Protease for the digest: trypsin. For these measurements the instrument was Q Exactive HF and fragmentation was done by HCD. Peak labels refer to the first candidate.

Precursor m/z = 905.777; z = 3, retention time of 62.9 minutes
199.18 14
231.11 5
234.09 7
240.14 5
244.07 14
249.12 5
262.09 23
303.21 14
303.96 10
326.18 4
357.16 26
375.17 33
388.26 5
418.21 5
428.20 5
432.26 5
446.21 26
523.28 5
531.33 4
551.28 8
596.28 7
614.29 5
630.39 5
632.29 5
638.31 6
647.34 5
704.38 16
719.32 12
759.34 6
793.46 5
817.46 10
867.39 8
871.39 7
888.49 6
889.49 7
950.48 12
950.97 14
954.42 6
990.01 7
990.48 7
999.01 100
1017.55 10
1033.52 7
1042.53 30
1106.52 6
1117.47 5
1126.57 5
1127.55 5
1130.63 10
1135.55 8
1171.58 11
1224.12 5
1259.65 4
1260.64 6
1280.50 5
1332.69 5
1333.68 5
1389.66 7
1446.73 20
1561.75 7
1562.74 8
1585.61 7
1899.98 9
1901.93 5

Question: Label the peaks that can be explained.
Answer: {"a2": 234.09, "b2-H2O": 244.07, "b2": 262.09, "y2": 303.21, "b3-H2O": 357.16, "b3": 375.17, "a4": 418.21, "b4-H2O": 428.20, "y3": 432.26, "b4": 446.21, "y4": 531.33, "int PPLQD": 551.28, "y5": 630.39, "b5": 632.29, "b6": 719.32, "y6": 793.46, "y17^2": 950.48, "y18-H2O^2": 990.01, "y18-NH3^2": 990.48, "y18^2": 999.01, "y8": 1017.55, "y19-H2O^2": 1033.52, "y19^2": 1042.53, "y20-H2O^2": 1126.57, "y9": 1130.63, "y20^2": 1135.55, "y11": 1332.69, "y13": 1446.73, "y14": 1561.75, "y17": 1899.98}

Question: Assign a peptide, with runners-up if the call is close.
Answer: C[Carbamidomethyl]TLAWSPPLQDGGSDISHYVVEKR - very high, 99%

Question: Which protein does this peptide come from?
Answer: Titin (Ttn, A2ASS6), residues 25525 to 25548.

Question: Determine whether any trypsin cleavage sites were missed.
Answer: Yes: after K23 (1 in all).